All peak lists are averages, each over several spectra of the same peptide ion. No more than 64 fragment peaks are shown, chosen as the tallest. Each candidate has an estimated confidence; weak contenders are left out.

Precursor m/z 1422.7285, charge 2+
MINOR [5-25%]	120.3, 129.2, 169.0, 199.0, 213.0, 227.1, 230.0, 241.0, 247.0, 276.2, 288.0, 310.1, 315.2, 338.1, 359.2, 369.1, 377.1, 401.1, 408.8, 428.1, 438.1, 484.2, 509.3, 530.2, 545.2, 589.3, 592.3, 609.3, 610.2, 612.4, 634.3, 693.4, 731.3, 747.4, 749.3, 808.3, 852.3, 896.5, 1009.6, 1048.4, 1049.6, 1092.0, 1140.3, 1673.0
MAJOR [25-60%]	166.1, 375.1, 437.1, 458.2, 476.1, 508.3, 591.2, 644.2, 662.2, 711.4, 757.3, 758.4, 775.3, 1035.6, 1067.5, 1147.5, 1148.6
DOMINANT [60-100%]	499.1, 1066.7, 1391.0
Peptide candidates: {"VM(ox)QTWLPASTALLEM(ox)MIFHLPSPAK": "70%", "VM(ox)QTWLPASTALLEMM(ox)IFHLPSPAK": "25%"}
These differ only in where the modification sits.
Labelled peaks, taking the likeliest candidate: b2 247.0 | y3 315.2 | b3 375.1 | b4-H2O 458.2 | b4 476.1 | y5 499.1 | y6 612.4 | b5-H2O 644.2 | b5 662.2 | y7-H2O 731.3 | y7 749.3 | b6-H2O 757.3 | b6 775.3 | y8 896.5 | y9 1009.6 | y19++ 1035.6 | y20++ 1092.0

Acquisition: The sample derives from Zea mays. Tandem mass spectra were obtained by HCD. MS2 resolution: low (0.5 m/z tolerance).